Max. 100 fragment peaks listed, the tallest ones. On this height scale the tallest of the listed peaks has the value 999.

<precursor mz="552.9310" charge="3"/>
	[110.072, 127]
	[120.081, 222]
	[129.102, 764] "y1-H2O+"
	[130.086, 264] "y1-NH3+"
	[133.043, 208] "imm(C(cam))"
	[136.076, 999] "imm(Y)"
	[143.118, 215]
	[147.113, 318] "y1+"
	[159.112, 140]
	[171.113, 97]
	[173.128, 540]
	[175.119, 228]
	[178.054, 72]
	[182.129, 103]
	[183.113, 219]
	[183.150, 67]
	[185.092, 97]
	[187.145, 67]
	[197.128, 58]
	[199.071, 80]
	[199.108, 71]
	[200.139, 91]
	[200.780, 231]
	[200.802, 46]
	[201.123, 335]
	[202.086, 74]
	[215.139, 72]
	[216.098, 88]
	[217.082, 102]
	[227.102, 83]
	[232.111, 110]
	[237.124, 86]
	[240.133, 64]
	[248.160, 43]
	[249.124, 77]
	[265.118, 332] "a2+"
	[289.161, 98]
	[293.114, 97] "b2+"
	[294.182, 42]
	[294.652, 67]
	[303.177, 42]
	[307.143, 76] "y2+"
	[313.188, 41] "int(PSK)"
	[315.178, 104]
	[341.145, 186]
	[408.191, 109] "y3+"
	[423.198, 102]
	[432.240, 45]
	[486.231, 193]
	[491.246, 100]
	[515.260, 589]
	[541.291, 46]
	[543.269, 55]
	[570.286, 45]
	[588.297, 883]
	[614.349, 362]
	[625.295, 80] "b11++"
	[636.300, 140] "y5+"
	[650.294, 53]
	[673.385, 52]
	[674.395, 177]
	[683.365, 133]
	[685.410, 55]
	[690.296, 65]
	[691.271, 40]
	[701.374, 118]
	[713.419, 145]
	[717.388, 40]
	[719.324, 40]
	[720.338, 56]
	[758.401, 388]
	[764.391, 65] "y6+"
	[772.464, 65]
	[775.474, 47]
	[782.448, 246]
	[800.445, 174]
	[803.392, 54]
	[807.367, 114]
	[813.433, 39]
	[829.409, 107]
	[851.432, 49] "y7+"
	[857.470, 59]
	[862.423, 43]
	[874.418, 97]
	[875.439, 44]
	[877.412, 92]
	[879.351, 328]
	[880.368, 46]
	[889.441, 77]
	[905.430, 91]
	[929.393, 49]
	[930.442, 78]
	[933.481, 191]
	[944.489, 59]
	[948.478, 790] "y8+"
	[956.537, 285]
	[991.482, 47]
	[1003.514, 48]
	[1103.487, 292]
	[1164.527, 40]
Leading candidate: YESLTDPSKLDTC[Carbamidomethyl]K
Match confidence: 0.99
Modifications: carbamidomethylation on C13; Theoretical neutral mass: 1655.7713 Da; Error: -0.0 ppm; Explained intensity: 28%; Cleavages seen: 8 of 13; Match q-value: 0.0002; Residues the ladder does not order: Y1-E2, S3-D6, L10-D11

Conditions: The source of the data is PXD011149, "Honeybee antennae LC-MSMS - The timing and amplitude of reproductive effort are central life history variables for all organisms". Derived from Apis mellifera. Digestion of the proteins employed trypsin. Which instrument? Q Exactive.